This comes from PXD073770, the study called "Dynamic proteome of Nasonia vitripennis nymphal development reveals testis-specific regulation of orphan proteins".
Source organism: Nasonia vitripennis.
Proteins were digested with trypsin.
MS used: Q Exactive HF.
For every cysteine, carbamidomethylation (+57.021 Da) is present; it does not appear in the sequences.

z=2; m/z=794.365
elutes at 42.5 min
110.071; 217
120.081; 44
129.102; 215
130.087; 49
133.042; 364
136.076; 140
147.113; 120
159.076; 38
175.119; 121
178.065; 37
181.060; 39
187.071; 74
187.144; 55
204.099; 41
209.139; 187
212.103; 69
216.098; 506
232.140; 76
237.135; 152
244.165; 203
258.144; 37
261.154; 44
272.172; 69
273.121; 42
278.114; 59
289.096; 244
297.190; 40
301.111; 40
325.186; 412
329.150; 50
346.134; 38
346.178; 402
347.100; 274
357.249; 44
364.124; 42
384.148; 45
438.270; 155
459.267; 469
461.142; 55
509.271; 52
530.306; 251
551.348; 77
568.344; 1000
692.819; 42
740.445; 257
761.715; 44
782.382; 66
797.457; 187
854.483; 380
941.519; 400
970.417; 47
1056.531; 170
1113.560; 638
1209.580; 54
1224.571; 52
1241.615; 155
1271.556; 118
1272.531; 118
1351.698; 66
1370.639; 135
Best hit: DACQGDSGGPLAINGR (prob. 95%)
Modified residues: only the fixed ones | Monoisotopic mass: 1586.7107 Da | Share of listed intensity explained: 54% | Observed mass: 1586.715 Da | Order not fixed by the main ion series: D1-A2, P10-L11
Identified fragments: imm(C(cam)) (133.042), a2 (159.076), y1 (175.119), b2 (187.071), internal-GGP (212.103), y2 (232.140), internal-CQ (289.096), internal-QGD (301.111), internal-GGPL (325.186), y3-NH3 (329.150), y3 (346.178), b3 (347.100), y4 (459.267), internal-CQGD (461.142), y5 (530.306), y14-NH3 2+ (692.819), y7 (740.445), y8 (797.457), y9 (854.483), y10 (941.519), y11 (1056.531), y12 (1113.560), y13 (1241.615)